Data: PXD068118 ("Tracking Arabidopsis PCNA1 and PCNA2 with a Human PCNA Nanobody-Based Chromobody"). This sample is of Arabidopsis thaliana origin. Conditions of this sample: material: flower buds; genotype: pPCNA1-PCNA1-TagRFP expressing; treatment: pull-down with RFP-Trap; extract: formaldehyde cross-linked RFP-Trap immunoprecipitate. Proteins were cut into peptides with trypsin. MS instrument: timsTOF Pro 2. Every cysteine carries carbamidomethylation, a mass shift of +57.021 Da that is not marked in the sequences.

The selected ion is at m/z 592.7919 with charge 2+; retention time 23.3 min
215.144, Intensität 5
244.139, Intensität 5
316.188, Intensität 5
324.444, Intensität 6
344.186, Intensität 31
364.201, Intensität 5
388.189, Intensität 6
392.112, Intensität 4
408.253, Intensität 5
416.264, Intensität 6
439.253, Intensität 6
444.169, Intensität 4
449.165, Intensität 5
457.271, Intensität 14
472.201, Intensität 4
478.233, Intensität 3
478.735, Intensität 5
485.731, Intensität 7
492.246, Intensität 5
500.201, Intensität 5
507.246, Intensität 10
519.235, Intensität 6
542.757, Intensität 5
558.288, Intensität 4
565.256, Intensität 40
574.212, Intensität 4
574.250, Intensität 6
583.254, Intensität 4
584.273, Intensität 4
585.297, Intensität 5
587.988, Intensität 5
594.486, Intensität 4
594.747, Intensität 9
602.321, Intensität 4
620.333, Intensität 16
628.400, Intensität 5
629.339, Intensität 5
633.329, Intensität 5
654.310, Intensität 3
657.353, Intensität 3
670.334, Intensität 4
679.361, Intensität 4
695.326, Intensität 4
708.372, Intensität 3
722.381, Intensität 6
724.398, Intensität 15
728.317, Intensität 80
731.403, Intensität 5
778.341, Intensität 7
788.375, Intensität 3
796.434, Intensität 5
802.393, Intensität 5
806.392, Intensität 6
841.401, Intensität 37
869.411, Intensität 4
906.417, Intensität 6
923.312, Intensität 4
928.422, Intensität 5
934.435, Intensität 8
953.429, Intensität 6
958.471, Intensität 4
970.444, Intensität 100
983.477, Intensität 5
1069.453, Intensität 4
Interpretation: TIEIYSN[+0.9840]STR [90%]
PTMs: deamidation on N7
Elemental formula: C50H81N13O20
Monoisotopic mass: 1183.5721 Da
Precursor mass error: -2.4 ppm
Share of listed intensity explained: 58%
Bond coverage: 5 of 9
Precursor neutral mass: 1183.569 Da
Order not shown by the fragments: T1-I2, N7-R10
Ion assignments: 478.233: y4 | 565.256: y5 | 728.317: y6 | 841.401: y7 | 970.444: y8 | 485.731: y8++ | 215.144: b2 | 344.186: b3 | 457.271: b4 | 620.333: b5 | 953.429: y8-NH3 | 439.253: b4-H2O | 602.321: b5-H2O | 316.188: a3 | 584.273: precursor-NH3++